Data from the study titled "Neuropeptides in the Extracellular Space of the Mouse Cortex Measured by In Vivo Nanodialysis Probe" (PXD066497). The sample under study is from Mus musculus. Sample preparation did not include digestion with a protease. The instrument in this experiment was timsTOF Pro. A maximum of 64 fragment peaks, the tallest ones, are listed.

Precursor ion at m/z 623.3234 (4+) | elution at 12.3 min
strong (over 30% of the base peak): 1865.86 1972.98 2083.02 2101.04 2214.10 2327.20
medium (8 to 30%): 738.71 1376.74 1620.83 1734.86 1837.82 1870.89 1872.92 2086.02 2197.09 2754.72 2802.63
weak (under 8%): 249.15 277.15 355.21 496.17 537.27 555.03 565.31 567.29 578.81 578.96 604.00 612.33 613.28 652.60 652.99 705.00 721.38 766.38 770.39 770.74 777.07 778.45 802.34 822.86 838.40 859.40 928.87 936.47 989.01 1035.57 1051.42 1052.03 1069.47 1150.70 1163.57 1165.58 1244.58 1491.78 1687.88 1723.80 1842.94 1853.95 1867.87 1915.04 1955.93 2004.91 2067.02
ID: YLIQTHNEDVLEYKRRNGLE - confident, 99%
Modifications: none; Chemical formula: C109H172N32O35; Theoretical neutral mass: 2489.2663 Da; Precursor error: -0.7 ppm; Matched intensity: 62%; Bond coverage: 10 of 19; Protein match: NADH dehydrogenase [ubiquinone] 1 subunit C1, mitochondrial (Ndufc1, Q9CQY9); Residues: 57-76; Measured neutral mass: 2489.264 Da
What each peak is: 277.15 b2, 578.96 y14^3+, 738.71 y18^3+, 936.47 y15^2+, 1035.57 y8, 1376.74 y11, 1491.78 y12, 1620.83 y13, 1734.86 y14, 1853.95 y15-H2O, 1955.93 y16-NH3, 1972.98 y16, 2083.02 y17-H2O, 2101.04 y17, 2197.09 y18-NH3, 2214.10 y18, 2327.20 y19